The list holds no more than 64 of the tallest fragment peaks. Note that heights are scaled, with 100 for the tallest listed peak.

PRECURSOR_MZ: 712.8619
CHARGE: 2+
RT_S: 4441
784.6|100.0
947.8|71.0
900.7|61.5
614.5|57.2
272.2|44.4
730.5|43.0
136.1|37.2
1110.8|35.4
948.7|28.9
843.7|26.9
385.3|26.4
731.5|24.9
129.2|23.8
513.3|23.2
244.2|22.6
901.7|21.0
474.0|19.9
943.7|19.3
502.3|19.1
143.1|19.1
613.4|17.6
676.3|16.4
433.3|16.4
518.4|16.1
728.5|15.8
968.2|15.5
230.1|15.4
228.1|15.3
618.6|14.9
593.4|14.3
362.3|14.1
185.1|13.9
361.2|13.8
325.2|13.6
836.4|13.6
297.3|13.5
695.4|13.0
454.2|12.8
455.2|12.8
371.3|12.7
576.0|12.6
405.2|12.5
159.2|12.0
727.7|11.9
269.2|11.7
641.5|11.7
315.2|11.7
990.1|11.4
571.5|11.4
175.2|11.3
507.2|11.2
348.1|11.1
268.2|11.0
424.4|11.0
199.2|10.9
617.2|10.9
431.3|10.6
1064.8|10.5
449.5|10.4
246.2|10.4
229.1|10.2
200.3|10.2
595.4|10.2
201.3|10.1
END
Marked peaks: 175.2 is y1, 272.2 is y2, 385.3 is y3, 513.3 is y4, 614.5 is y5, 727.7 is y6, 784.6 is y7, 947.8 is y8, 1110.8 is y9, 143.1 is b2, 315.2 is b4, 641.5 is b6, 297.3 is b4-H2O, 136.1 is Y immonium, 948.7 is y8 isotope
Suggested sequence: AAGDYYGLTQLPR
ID confidence: very strong, 99%
Mods: none
Formula: C64H97N17O20
Calculated monoisotopic mass: 1423.7096 Da
Mass error: -0.2 ppm
Share of listed intensity explained: 39%
Backbone bonds with an ion: 10 of 12
Protein's organism: Deinococcus radiodurans
Residues the ladder does not order: G3-D4

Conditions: Peptides were produced with trypsin as the protease. Fragmentation: HCD. Low-resolution MS/MS; allow 0.5 m/z on fragment masses.